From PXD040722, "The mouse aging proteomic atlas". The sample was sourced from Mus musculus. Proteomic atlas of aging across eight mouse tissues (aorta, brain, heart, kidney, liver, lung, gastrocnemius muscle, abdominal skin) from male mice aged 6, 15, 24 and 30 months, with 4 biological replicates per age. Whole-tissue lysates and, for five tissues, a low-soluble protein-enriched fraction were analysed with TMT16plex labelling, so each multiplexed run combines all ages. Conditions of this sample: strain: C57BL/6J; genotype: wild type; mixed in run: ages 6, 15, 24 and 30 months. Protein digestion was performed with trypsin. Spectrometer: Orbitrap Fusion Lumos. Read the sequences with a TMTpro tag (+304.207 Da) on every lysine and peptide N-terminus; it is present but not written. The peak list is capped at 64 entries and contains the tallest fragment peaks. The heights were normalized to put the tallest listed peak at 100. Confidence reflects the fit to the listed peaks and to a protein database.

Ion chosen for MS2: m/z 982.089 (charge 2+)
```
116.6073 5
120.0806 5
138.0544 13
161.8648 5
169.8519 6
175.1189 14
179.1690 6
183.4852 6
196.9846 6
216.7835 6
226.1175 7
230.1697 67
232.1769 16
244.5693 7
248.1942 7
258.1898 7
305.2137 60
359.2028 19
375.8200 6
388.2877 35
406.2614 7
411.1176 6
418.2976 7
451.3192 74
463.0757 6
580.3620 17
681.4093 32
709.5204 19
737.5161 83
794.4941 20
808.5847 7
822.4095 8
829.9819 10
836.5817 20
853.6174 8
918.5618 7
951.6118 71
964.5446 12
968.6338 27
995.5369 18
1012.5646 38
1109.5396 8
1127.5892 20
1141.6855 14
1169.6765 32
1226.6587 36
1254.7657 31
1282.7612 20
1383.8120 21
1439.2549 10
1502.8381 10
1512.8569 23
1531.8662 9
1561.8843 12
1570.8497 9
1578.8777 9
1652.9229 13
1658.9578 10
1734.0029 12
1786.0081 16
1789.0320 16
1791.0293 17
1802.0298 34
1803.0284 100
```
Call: KVDW(+31.99)LTEK [probable]
PTMs: dioxidation on W4 | Elemental formula: C71[13C]21H150N14[15N]6O25 | Calculated monoisotopic mass: 1962.1608 Da | Matched intensity: 51%
Peak identities: 305.2137 tag ion, 451.3192 y1, 580.3620 y2, 681.4093 y3, 709.5204 a1, 737.5161 b1, 794.4941 y4, 808.5847 a2, 836.5817 b2, 951.6118 b3, 995.5369 y5-NH3, 1012.5646 y5, 1127.5892 y6, 1141.6855 a4, 1169.6765 b4, 1226.6587 y7, 1254.7657 a5, 1282.7612 b5, 1383.8120 b6, 1512.8569 b7